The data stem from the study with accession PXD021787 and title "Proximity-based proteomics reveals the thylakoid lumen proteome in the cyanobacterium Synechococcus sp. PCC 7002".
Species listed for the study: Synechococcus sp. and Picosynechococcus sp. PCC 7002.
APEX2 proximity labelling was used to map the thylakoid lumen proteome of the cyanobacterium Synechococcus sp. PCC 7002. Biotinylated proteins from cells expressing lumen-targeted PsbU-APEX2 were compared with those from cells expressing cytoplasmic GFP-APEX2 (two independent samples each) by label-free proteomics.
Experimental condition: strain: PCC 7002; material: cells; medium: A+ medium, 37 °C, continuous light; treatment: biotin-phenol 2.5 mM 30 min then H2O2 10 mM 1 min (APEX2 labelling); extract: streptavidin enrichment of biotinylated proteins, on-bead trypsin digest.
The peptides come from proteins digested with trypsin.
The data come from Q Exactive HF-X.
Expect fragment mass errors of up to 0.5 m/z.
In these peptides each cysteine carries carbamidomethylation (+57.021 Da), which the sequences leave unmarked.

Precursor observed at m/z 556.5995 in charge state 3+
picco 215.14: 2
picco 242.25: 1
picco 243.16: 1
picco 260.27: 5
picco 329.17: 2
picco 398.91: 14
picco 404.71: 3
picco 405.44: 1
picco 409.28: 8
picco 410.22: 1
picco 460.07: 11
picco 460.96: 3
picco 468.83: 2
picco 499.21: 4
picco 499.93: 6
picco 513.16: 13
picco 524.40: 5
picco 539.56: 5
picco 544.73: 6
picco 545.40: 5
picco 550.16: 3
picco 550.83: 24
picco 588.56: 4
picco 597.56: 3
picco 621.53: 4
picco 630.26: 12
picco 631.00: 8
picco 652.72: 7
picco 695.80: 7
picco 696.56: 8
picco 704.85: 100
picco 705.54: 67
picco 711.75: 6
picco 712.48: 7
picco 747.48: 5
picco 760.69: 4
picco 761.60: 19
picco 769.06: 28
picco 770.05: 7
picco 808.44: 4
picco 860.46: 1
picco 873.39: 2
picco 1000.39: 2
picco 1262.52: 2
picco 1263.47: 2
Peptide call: MKSQQEQHFDYVK, 99%
Elemental formula: C73H110N20O23S
Calculated mass: 1666.7773 Da
Error: -0.4 ppm
Explained intensity: 61%
Bond coverage: 9 of 12
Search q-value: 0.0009
From protein: DNA-directed RNA polymerase subunit gamma (rpoC1, Q55085)
Position in protein: 1-13
Observed mass: 1666.777 Da
Fragment annotation: 260.27 [b2], 398.91 [y9+++], 404.71 [y6++], 409.28 [y3], 410.22 [y3 iso1], 460.07 [y7-H2O++], 468.83 [y7++], 499.21 [b8++], 513.16 [y12+++], 524.40 [y4], 550.83 [precursor-H2O+++], 588.56 [y9-H2O++], 597.56 [y9++], 621.53 [b10-H2O++], 630.26 [b10++], 704.85 [y11++], 761.60 [b12++], 769.06 [y12++], 808.44 [y6], 860.46 [b7]